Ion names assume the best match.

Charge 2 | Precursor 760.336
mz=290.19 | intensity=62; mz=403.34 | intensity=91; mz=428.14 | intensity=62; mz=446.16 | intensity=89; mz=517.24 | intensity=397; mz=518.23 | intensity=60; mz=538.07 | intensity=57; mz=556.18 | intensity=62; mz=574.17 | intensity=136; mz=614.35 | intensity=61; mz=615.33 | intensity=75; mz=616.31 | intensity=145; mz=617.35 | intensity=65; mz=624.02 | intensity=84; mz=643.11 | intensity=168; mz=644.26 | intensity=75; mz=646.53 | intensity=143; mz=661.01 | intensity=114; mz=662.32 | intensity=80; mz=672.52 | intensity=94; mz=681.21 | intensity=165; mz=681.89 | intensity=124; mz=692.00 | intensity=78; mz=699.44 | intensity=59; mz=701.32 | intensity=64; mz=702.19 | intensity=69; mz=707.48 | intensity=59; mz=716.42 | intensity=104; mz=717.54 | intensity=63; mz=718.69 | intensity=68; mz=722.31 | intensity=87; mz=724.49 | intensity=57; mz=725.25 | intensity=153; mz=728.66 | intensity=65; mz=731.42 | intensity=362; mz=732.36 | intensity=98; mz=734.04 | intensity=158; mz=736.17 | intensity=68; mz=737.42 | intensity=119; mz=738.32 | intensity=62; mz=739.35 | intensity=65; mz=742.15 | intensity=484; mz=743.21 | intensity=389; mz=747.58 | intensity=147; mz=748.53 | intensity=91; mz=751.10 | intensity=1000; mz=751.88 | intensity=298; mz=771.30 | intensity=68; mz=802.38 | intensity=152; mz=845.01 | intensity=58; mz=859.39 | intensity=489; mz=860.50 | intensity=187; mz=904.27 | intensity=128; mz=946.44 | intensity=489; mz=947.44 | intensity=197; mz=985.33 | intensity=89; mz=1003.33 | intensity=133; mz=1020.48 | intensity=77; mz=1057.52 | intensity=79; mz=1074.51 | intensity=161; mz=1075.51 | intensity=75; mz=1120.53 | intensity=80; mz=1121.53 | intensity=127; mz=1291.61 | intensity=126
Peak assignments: 290.19 y2, 403.34 y3, 517.24 y4, 616.31 y5, 731.42 y6, 802.38 y7, 859.39 y8, 946.44 y9, 1074.51 y10, 624.02 y12++, 681.21 y13++, 446.16 b5, 574.17 b6, 904.27 b10, 1003.33 b11, 1057.52 y10-NH3, 428.14 b5-H2O, 556.18 b6-H2O, 643.11 b7-H2O, 701.32 b8-NH3, 771.30 b9-H2O, 985.33 b11-H2O, 751.10 precursor-H2O++, 518.23 y4 13C, 617.35 y5 13C, 732.36 y6 13C, 860.50 y8 13C, 947.44 y9 13C, 1075.51 y10 13C
Peptide call: SADGDQSGADVNLDR
Conf.: confident
Monoisotopic mass: 1518.6546 Da
Matched intensity: 57%
Order not shown by the fragments: S1-A2, G4-D5, D14-R15

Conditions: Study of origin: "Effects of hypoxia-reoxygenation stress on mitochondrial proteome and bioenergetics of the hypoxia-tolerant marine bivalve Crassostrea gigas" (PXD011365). Species: Magallana gigas. The proteins were cleaved with trypsin. MS2 resolution: low (0.5 m/z tolerance).